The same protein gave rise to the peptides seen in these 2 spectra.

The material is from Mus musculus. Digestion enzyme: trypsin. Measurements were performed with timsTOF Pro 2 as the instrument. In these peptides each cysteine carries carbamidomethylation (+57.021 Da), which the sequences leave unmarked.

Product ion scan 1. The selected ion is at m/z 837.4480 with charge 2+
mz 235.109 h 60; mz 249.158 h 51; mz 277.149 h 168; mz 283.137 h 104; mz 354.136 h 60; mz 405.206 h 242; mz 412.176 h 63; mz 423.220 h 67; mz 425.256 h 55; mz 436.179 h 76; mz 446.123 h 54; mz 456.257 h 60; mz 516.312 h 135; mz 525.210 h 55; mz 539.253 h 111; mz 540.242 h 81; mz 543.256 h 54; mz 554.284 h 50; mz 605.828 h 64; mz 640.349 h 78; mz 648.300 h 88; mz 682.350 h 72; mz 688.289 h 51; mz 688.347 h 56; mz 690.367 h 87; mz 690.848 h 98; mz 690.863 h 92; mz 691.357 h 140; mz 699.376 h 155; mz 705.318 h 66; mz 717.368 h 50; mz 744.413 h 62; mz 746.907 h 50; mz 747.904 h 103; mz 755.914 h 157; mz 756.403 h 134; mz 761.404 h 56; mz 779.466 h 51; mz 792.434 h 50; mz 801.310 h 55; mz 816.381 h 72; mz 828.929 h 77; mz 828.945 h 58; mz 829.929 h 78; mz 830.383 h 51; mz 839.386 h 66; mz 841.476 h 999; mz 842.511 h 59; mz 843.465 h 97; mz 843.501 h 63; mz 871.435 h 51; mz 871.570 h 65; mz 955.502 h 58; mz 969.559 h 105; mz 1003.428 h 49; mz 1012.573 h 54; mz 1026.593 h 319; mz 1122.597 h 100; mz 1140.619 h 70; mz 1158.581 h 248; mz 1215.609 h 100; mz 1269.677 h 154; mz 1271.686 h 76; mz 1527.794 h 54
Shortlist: {"YLQENGKPLDEVLR": "99%"}
Assigned peaks: a2 = 249.158 | b2 = 277.149 | b3 = 405.206 | y4 = 516.312 | internal PLDEV = 554.284 | b5 = 648.300 | b6-NH3 = 688.289 | y12-H2O 2+ = 690.367 | y12-NH3 2+ = 690.863 | y12 2+ = 699.376 | b6 = 705.318 | y6 = 744.413 | y13-H2O 2+ = 746.907 | y13 2+ = 755.914 | b7-NH3 = 816.381 | precursor-NH3 2+ = 828.929 | y7 = 841.476 | y8 = 969.559 | y9 = 1026.593 | y10 = 1140.619 | b10 = 1158.581 | y11 = 1269.677

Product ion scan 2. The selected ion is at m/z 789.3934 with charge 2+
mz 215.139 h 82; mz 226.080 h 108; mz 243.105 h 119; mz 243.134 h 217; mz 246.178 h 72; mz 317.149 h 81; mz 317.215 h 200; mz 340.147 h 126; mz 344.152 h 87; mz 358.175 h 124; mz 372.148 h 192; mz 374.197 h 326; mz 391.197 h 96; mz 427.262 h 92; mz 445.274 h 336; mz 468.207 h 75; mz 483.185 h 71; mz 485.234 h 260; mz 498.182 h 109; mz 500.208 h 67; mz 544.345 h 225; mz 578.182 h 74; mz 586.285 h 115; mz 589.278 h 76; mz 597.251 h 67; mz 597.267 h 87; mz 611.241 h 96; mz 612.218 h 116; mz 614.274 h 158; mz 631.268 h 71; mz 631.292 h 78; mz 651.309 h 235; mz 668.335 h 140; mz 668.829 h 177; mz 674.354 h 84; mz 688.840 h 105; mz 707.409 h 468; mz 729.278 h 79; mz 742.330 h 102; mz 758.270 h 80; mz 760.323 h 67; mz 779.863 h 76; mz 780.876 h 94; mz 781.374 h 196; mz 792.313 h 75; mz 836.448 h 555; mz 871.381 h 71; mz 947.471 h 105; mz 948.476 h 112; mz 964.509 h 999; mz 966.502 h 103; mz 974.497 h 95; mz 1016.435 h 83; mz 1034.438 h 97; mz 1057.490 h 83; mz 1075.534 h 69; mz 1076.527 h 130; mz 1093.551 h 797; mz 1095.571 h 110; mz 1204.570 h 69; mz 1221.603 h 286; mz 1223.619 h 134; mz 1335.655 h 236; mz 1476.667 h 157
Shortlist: {"LENQEQEYVQAVK": "99%"}
Assigned peaks: a2 = 215.139 | b2 = 243.134 | y2 = 246.178 | y3 = 317.215 | b3-NH3 = 340.147 | internal ENQ = 372.148 | internal YVQ = 391.197 | y4-H2O = 427.262 | y4 = 445.274 | b4-NH3 = 468.207 | b4 = 485.234 | internal NQEQ = 500.208 | y5 = 544.345 | a5 = 586.285 | b5-NH3 = 597.251 | b5 = 614.274 | y11 2+ = 668.335 | y6 = 707.409 | b6 = 742.330 | precursor-NH3 2+ = 780.876 | y7 = 836.448 | b7 = 871.381 | y8-NH3 = 947.471 | y8-NH3 M+1 = 948.476 | y8 = 964.509 | b8-H2O = 1016.435 | b8 = 1034.438 | y9-H2O = 1075.534 | y9-NH3 = 1076.527 | y9 = 1093.551 | y10-NH3 = 1204.570 | y10 = 1221.603 | y11 = 1335.655

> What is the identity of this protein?
Annexin A1 (Anxa1, P10107).

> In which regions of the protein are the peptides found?
LENQEQEYVQAVK (14-26), YLQENGKPLDEVLR (84-97).

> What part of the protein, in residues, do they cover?
Coverage = 27/346 residues = 8%.